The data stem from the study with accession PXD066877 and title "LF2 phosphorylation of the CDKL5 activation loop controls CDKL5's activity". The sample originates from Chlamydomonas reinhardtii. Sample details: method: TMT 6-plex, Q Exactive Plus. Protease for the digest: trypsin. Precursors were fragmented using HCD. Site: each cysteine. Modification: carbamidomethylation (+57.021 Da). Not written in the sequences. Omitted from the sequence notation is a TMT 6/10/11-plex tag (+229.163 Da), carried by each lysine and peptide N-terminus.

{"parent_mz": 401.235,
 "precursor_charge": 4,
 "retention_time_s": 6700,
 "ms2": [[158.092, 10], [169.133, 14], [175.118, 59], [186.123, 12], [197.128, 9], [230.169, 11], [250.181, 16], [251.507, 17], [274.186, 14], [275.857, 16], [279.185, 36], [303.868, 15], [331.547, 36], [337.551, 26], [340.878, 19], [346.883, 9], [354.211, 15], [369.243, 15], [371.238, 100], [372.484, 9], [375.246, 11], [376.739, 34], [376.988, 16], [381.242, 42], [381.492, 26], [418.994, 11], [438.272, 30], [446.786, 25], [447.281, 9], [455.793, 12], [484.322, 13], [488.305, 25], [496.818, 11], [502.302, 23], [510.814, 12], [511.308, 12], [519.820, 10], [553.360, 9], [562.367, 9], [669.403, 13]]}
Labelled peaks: 158.092 [y1-NH3]; 169.133 [internal PV-CO]; 175.118 [y1]; 186.123 [y3 2+]; 197.128 [internal PV]; 230.169 [intact tag]; 250.181 [b2 2+]; 251.507 [b4 3+]; 274.186 [y2]; 354.211 [y3-NH3]; 371.238 [y3]; 376.739 [parent-H3PO4 4+]; 376.988 [parent-H3PO4 4+ 13C]; 438.272 [internal QLPV]; 446.786 [b6-H3PO4 2+]; 484.322 [y4]; 510.814 [b7-H3PO4 2+]; 669.403 [y6]
Top candidate: LRPRT[+79.9663]GQLPVR
Confidence: confident
Modifications: phosphorylation on T5; Theoretical neutral mass: 1600.9130 Da; Intensity explained: 52%; Protein match: Dynein axonemal heavy chain 7 (CHLRE_05g244250v5, A0A2K3DSC5); Protein positions: 201-211; Species: Chlamydomonas reinhardtii